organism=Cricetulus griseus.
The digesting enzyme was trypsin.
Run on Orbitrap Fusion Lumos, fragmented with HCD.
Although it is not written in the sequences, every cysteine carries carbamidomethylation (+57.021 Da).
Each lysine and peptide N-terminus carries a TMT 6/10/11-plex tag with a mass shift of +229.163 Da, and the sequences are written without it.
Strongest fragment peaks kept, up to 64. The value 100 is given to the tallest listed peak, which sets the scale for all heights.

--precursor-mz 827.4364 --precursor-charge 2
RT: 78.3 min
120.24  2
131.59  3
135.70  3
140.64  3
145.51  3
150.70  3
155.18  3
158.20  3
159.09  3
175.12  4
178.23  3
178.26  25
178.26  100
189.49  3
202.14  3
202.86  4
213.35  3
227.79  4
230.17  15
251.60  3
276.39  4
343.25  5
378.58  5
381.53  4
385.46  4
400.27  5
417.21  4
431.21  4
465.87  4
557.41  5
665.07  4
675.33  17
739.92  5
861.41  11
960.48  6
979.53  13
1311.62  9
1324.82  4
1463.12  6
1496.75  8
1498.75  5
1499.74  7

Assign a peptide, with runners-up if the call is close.
LGCDWVATIFSR
Est. probability: 99%

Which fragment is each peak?
y1 at 175.12, y8 at 979.53, y11 at 1311.62, b1 at 343.25, b2 at 400.27, b4 at 675.33, b5 at 861.41, b6 at 960.48, immonium W at 159.09, tag ion at 230.17

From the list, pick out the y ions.
y1, y8 and y11.

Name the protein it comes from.
Ubiquitin-associated and SH3 domain-containing protein B (A0A8C2MYV9), residues 227 to 238; the same sequence is also encoded elsewhere (other genes: 3).